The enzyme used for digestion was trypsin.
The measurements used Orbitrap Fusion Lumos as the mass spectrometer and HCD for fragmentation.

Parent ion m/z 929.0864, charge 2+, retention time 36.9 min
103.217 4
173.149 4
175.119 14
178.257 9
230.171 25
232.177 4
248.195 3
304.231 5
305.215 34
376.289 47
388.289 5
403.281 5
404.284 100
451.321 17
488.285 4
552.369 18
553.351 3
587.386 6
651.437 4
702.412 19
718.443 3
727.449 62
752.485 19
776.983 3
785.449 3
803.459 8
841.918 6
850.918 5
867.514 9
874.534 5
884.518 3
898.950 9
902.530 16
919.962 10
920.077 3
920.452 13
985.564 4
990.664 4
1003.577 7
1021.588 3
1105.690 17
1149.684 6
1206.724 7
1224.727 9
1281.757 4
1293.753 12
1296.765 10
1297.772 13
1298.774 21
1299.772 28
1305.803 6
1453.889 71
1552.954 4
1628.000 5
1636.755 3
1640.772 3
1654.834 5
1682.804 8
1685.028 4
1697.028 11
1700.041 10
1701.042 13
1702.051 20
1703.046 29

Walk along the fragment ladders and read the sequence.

For precursor m/z 929.0864 and charge 2+: neutral mass 1856.158 Da.

y ladder as read from the C-terminus, with water plus a proton (19.018) as the base:
y1 451.321: +432.303 = K(+304.21)
y2 552.369: +101.048 = T
y3 651.437: +99.068 = V
y4 752.485: +101.048 = T
y5 867.514: +115.029 = D
y 1453.889: +586.375 = unidentified residues
Delta (MH+ - last y): 403.28 = V with the terminal +304.21

Stepping through the b ions from the N-terminus, beginning from a proton (1.007):
b1 404.284: +403.277 = V with the terminal +304.21
b 990.664: +586.380 = unidentified residues
b 1105.690: +115.026 = D
b 1305.803: +200.113 = a gap, perhaps L/I + S, or T + V
Spacing between the final b ion and MH+ minus water: 533.35 = a gap, perhaps K(+304.21) + T

So far the sequence reads [TMTpro]-V[586.380]DTVTK[TMTpro], with masses in place of the unread parts.

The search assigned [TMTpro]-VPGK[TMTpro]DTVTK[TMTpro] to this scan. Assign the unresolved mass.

The gap of 586.380 is PGK[TMTpro], calculated 586.376.
Calculated mass 1856.155 Da; observed 1856.158 Da.

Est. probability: 99%
Peaks accounted for:
- 451.321: y1 +K[TMTpro]
- 552.369: y2 +T
- 651.437: y3 +V
- 752.485: y4 +T
- 867.514: y5 +D
- 1453.889: y8 +PGK[TMTpro]
- 727.449: y8²⁺
- 404.284: b1 +[TMTpro]-V
- 990.664: b4 +PGK[TMTpro]
- 1105.690: b5 +D
- 553.351: b5²⁺
- 1305.803: b7 +TV
- 718.443: y8-H2O²⁺
- 376.289: a1
- 920.077: p-H2O²⁺
- 587.386: PGK[TMTpro] internal
- 702.412: PGK[TMTpro]D internal
- 803.459: PGK[TMTpro]DT internal
- 902.530: PGK[TMTpro]DTV internal
- 305.215: intact tag